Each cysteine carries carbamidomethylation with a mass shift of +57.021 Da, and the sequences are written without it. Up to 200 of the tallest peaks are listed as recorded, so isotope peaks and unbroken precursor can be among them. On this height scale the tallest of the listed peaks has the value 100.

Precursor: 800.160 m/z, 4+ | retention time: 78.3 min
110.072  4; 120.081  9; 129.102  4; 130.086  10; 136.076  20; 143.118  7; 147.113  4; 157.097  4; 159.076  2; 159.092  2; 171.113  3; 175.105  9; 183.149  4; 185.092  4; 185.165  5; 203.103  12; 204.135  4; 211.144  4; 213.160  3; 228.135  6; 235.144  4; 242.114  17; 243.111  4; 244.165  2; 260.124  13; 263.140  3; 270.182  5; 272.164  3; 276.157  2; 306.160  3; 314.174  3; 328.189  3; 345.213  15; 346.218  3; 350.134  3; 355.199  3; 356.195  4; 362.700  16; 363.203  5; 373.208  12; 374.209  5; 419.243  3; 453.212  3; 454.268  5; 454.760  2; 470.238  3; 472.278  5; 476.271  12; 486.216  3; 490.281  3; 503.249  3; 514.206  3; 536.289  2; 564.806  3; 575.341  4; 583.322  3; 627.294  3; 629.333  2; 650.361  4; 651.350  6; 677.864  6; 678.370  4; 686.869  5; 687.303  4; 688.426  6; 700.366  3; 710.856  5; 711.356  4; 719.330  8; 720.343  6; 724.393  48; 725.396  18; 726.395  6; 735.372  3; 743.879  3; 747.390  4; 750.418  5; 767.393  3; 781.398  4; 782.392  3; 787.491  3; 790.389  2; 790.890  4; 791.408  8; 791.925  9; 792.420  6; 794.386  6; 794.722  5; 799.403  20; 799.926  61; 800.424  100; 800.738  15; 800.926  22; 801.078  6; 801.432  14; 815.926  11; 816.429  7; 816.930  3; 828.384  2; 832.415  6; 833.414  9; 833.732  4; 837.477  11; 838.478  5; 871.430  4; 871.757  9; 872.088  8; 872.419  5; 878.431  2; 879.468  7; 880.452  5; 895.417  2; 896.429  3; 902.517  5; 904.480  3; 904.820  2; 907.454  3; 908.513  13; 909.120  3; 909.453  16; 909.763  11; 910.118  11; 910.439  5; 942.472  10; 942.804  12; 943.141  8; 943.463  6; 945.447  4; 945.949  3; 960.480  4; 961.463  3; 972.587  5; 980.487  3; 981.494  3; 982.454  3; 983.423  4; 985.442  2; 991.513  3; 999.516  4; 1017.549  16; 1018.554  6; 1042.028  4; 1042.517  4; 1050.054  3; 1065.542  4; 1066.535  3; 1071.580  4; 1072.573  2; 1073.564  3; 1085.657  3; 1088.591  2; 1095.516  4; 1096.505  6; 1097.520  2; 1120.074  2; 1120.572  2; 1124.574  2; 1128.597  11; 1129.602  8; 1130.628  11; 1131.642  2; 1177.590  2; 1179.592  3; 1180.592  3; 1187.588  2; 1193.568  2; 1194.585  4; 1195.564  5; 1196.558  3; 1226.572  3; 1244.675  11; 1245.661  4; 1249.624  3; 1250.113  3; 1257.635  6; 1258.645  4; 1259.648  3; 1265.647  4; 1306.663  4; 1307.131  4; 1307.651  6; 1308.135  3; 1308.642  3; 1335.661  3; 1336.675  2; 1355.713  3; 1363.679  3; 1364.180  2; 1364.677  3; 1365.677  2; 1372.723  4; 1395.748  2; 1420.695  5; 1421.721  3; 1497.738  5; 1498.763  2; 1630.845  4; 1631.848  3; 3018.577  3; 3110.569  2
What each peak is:
y2: 306.160
y3: 419.243
y4: 490.281
y5^2+: 314.174
y6: 724.393
y6^2+: 362.700
y7: 837.477
y8: 908.513
y8^2+: 454.760
y9: 1071.580
y9^2+: 536.289
y10: 1128.597
y10^2+: 564.806
y11: 1257.635
y12: 1420.695
y12^2+: 710.856
y13^2+: 767.393
y14: 1630.845
y14^2+: 815.926
y17^2+: 991.513
y18^2+: 1042.028
y20^2+: 1120.074
y21^2+: 1177.590
y23^2+: 1249.624
y23^3+: 833.414
y24^2+: 1307.131
y24^3+: 871.757
y25^2+: 1363.679
y25^3+: 909.453
y26^3+: 942.472
y27^4+: 735.372
b2: 203.103
b3: 260.124
b4: 373.208
b5: 472.278
b2-H2O: 185.092
b3-H2O: 242.114
b4-H2O: 355.199
b5-H2O: 454.268
b14-H2O: 1335.661
b18-H2O^2+: 880.452
a2: 175.105
a4: 345.213
prec^3+: 1066.535
internal GV-CO: 129.102
internal GI-CO: 143.118
internal GV: 157.097
internal TG: 159.076
internal GI: 171.113
internal PI-CO: 183.149
internal IV-CO: 185.165
internal PI: 211.144
internal IV: 213.160
internal GIV: 270.182
internal VLD: 328.189
internal YEG: 350.134
internal PIY: 374.209
internal VTHN[Deamidated]: 453.212
internal PIYE: 503.249
imm(H): 110.072
imm(Y): 136.076
a4 13C: 346.218
y6^2+ 13C: 363.203
y12^2+ 13C: 711.356
y6 13C: 725.396
y6 13C2: 726.395
y14^2+ 13C: 816.429
y14^2+ 13C2: 816.930
y7 13C: 838.478
y24^3+ 13C: 872.088
y24^3+ 13C2: 872.419
y26^3+ 13C: 942.804
y26^3+ 13C2: 943.141
y20^2+ 13C: 1120.572
y10 13C: 1129.602
y11 13C: 1258.645
y11 13C2: 1259.648
b14-H2O 13C: 1336.675
y25^2+ 13C: 1364.180
y25^2+ 13C2: 1364.677
y14 13C: 1631.848
Sequences that fit:
- TTGIVLDSGDGVTHN[Deamidated]VPIYEGYALPHAIMR - 55%
- TTGIVLDSGDGVTHNVPIYEGYALPHAIMR via the M+1 peak - 35%
- something else - 10%
A deamidated peptide is hard to tell from a heavier isotope of the unmodified one.
Precursor neutral mass: 3196.611 Da

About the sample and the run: Taxonomy: Mus musculus. The sample: material: primary myoblasts; genotype: floxed control (Tnf flox); time: 2 days differentiation; extract: nuclear protein fraction. Peptides were generated by digestion with trypsin. How were the spectra acquired? On Orbitrap Exploris 480, using HCD.